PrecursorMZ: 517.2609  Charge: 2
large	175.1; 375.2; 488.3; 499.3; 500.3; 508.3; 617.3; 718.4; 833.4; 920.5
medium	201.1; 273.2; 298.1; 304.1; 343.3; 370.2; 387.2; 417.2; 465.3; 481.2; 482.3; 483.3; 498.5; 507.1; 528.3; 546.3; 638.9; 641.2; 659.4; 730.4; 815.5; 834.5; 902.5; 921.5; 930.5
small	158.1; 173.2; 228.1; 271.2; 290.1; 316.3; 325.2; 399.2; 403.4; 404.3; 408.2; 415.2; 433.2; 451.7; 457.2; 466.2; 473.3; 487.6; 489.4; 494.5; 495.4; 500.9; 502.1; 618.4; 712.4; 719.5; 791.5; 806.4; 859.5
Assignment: ISDTELAER
Conf.: 0.99
Modifications: none | Chemical formula: C42H72N12O18 | Intensity explained: 66% | Backbone bonds with an ion: 8 of 8
Fragment annotation:
  508.3 prec-H2O(2+)
  833.4 y7
  920.5 y8
  488.3 y4
  175.1 y1
  617.3 y5
  718.4 y6
  375.2 y3
  834.5 y7 iso1
  201.1 b2
  546.3 b5
  304.1 y2
  417.2 b4
  659.4 b6
  902.5 y8-H2O
  528.3 b5-H2O
  921.5 y8 iso1
  815.5 y7-H2O
  730.4 b7
  173.2 a2
  316.3 b3
  158.1 y1-NH3
  489.4 y4 iso1
  719.5 y6 iso1
  618.4 y5 iso1
  859.5 b8
  712.4 b7-H2O
  399.2 b4-H2O

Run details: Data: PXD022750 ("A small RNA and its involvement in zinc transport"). Derived from Haloferax volcanii. Cells lysed by sonication; cytosolic and membrane fractions separated by ultracentrifugation; 20 µg protein by 1D SDS-PAGE, 10 gel slices, in-gel trypsin digestion; C18 nano-LC (EASY-nLC II), 86 min gradient, LTQ Orbitrap Velos Pro, label-free. Recorded for this sample: strain: H66; genotype: wild type; material: cells; extract: cytosolic fraction; medium: Hv-Ca medium with uracil; time: exponential phase (OD650 0.6-0.74). Protein cleavage by trypsin. Data were collected with CID fragmentation on LTQ Orbitrap Velos. Fragments were measured at unit resolution, so match them within 0.5 m/z.